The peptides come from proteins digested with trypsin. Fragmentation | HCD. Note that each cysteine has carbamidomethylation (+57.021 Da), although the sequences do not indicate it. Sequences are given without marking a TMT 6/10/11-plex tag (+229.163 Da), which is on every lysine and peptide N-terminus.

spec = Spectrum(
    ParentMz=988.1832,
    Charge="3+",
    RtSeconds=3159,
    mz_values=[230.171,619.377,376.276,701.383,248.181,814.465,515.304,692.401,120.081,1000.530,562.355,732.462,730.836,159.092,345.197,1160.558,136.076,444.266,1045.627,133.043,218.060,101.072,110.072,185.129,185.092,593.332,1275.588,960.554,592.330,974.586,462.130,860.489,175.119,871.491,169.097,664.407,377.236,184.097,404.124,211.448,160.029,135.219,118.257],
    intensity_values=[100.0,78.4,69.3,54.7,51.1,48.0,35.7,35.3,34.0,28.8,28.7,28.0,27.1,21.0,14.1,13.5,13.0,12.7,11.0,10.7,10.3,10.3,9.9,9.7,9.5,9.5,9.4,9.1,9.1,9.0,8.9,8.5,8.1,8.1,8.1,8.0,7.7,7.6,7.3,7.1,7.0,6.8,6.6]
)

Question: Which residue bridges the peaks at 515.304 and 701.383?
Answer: The separation is 186.079, consistent with tryptophan (W) at residue mass 186.079.

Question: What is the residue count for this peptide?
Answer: It has 22 residues.

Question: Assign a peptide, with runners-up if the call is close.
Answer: DVAWLGECDQGCLALAELLGWK 0.99

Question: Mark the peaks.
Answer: immonium Q = 101.072 | immonium C(cam) = 133.043 | immonium W = 159.092 | int. LA = 185.129 | int. GC = 218.060 | intact tag = 230.171 | b1 = 345.197 | y1 = 376.276 | int. CDQ = 404.124 | b2 = 444.266 | int. GECD = 462.130 | b3 = 515.304 | y2 = 562.355 | y3 = 619.377 | b4 = 701.383 | y4 = 732.462 | b5 = 814.465 | b6 = 871.491 | y6 = 974.586 | b7 = 1000.530 | y7 = 1045.627 | b8 = 1160.558 | b9 = 1275.588

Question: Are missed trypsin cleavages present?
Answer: There are none.

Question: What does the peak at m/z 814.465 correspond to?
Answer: The ion at m/z 814.465 is b5, corresponding to the first 5 residues (DVAWL), charge 1+.

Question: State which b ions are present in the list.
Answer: b1, b2, b3, b4, b5, b6, b7, b8 and b9.